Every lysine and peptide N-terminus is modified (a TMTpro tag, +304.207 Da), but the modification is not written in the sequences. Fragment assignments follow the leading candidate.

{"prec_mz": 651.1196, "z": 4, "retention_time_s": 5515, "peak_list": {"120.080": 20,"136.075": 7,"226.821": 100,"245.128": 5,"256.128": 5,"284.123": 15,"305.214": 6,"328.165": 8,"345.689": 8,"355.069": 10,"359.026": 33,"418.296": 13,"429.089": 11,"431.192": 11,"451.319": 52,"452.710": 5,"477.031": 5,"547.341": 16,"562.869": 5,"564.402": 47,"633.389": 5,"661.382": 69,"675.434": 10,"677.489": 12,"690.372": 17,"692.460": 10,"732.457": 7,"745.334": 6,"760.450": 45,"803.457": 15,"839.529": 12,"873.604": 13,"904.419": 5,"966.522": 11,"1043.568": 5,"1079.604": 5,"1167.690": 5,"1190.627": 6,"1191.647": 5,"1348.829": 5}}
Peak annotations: 661.382 is b3, 451.319 is y1, 564.402 is y2, 760.450 is b4, 120.080 is imm F, 547.341 is b2, 284.123 is internal PGE, 418.296 is b1, 839.529 is y4, 431.192 is internal PGEF, 692.460 is y3, 675.434 is y3-NH3, 732.457 is a4, 1190.627 is b8, 305.214 is intact tag, 633.389 is a3, 245.128 is internal FP, 1043.568 is b7
Possible identities:
  LENVPGEFPFTAGVFQLK 99%
Elemental formula: C111[13C]14H191N23[15N]4O32; Calculated mass: 2600.4500 Da; Precursor mass error: -0.3 ppm; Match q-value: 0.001; Measured neutral mass: 2600.449 Da; Order not fixed by the main ion series: P5-E7, P9-V14
Looks chimeric with: GAEQIYIPVLIK, 3+, precursor 651.41. Ions: 677.489 is y3, 690.372 is b4, 803.457 is b5, 873.604 is y5, 966.522 is b6, 1079.604 is b7

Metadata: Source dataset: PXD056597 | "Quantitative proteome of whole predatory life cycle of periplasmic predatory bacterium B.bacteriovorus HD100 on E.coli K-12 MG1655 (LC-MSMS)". The origin of the sample is Bdellovibrio bacteriovorus HD100. Recorded for this sample: strain: HD100 and K-12 MG1655; material: cell pellet; genotype: wild type; medium: Ca/HEPES buffer. The proteins were cleaved with trypsin. Spectrometer: Orbitrap Fusion Lumos.